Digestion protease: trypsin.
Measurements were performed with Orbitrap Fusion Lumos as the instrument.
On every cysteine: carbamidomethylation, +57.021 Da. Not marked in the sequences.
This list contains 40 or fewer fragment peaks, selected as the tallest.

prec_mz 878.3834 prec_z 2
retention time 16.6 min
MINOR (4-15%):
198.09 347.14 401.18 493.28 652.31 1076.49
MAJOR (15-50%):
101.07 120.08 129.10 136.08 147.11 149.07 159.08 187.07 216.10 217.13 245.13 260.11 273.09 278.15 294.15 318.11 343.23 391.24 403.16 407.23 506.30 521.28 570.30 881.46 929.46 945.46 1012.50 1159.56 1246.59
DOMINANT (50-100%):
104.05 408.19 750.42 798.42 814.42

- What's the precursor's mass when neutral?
  1754.752 Da; that is (m/z − 1.00728) times 2.

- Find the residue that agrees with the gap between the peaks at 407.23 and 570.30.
  A residue mass of 163.06, that of tyrosine (Y), matches the observed gap of 163.07.

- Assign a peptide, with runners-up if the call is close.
  1. DAMQSFMMPFYLM(+15.99)K: 90%
2. DAMQSFM(+15.99)MPFYLMK: 5%
Positional isomers that this scan does not fully resolve.

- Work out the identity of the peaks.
  imm(Q) = 101.07, imm(M) = 104.05, imm(F) = 120.08, y1-H2O = 129.10, imm(Y) = 136.08, y1 = 147.11, a2 = 159.08, b2 = 187.07, y2 = 294.15, b3 = 318.11, y3-CH4SO = 343.23, int. MQS = 347.14, y3 = 407.23, int. PFY = 408.19, y4-CH4SO = 506.30, int. PFYL = 521.28, y4 = 570.30, y6-CH4SO = 750.42, y6 = 814.42, y7-CH4SO = 881.46, y7 = 945.46, y8-CH4SO = 1012.50, y8 = 1076.49, y9-CH4SO = 1159.56, y10-CH4SO = 1246.59

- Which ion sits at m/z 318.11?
  The peak at m/z 318.11 is assigned to b3, which represents the first 3 residues (DAM), charge 1+.

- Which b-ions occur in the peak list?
  b2 and b3.

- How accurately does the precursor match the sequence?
  The theoretical m/z is 878.3843, which gives an error of -1.0 ppm.

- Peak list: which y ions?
  y1, y2, y3, y4, y6, y7 and y8.